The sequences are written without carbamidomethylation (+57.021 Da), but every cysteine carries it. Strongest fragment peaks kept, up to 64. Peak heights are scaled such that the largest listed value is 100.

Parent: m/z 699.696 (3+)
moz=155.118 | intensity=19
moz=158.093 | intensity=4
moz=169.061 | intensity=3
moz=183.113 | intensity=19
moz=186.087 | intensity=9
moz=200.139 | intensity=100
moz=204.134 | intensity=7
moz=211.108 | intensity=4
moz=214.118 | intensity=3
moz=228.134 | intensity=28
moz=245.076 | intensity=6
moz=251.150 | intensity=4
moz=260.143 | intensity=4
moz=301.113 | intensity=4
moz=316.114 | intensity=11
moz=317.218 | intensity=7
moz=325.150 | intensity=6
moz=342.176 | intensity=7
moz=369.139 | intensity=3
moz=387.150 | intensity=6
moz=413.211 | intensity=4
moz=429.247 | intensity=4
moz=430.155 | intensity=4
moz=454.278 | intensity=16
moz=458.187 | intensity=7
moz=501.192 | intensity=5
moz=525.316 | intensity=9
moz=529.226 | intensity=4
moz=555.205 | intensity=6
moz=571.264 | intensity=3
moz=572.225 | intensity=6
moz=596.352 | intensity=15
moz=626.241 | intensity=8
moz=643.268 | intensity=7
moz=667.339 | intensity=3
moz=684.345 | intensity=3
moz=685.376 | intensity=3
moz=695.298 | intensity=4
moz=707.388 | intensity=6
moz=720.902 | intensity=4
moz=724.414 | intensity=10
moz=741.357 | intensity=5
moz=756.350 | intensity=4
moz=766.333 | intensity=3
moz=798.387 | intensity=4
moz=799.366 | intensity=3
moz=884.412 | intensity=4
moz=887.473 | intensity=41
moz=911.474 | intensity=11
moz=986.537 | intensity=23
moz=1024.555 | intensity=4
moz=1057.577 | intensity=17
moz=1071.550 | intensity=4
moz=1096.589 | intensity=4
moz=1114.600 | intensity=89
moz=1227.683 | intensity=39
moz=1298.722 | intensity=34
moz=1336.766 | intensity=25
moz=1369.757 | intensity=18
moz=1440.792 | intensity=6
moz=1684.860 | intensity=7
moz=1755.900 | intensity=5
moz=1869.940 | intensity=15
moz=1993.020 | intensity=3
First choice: NINADEAAALGAVYQAAHLGK [confident]
Formula: C91H145N27O30
Monoisotopic mass: 2096.0651 Da
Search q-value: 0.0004
Source protein: Hypoxia up-regulated protein 1 (NEMVEDRAFT_v1g172038, A7SM46)
Location: 404-424
Organism: Nematostella vectensis
Neutral mass: 2096.066 Da
Identified fragments: {"y2": 204.134, "y3": 317.218, "y4": 454.278, "y5": 525.316, "y6": 596.352, "y7": 724.414, "y8": 887.473, "y9": 986.537, "y10": 1057.577, "y11": 1114.600, "y12": 1227.683, "y13": 1298.722, "y14": 1369.757, "y14^2": 685.376, "y15": 1440.792, "y15^2": 720.902, "y17": 1684.860, "y18": 1755.900, "y19": 1869.940, "b2": 228.134, "b3": 342.176, "b4": 413.211, "b8": 799.366, "y7-17": 707.388, "b2-17": 211.108, "b3-17": 325.150, "a2": 200.139, "int NA-28": 158.093, "int NA": 186.087, "int AAA": 214.118, "int DE": 245.076, "int HL": 251.150, "int NAD": 301.113, "int ADE": 316.114, "int ADEA": 387.150, "int NADE": 430.155}

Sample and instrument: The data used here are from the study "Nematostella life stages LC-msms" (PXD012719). Species: Nematostella vectensis. Proteins were cut into peptides with trypsin. Mass spectrometer: Q Exactive. Note that fragments of known charge are reported as if singly charged.